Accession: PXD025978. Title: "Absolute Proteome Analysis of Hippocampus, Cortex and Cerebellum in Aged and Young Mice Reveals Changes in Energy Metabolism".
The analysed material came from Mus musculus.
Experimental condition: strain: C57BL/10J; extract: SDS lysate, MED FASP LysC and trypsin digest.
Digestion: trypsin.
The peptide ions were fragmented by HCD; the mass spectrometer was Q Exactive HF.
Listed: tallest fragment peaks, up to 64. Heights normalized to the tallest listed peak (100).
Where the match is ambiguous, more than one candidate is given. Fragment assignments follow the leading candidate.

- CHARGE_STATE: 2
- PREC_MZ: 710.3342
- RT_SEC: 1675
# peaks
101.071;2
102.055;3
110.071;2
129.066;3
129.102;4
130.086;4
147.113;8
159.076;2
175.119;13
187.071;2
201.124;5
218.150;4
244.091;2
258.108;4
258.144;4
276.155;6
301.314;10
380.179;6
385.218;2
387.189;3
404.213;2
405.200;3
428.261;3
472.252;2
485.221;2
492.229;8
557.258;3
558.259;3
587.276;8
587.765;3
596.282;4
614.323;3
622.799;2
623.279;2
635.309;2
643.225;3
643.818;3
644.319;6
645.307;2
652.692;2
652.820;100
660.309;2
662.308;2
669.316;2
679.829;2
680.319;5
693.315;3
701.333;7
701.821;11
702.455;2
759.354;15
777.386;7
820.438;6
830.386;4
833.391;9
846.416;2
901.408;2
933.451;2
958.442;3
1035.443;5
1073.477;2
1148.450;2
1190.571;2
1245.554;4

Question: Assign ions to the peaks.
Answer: imm E 102.055; imm H 110.071; y1 175.119; a2 201.124; b3 385.218; b4 472.252; b9^2 485.221; b5 587.276; y10-NH3^2 587.765; y10^2 596.282; b11^2 623.279; y11-H2O^2 643.818; y11-NH3^2 644.319; y5 645.307; y11^2 652.820; p-H2O^2 701.333; p-NH3^2 701.821; y7 833.391; y9 1035.443; b11 1245.554

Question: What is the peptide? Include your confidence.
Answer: DIRSDTSGHFER
Chance of being right: 99%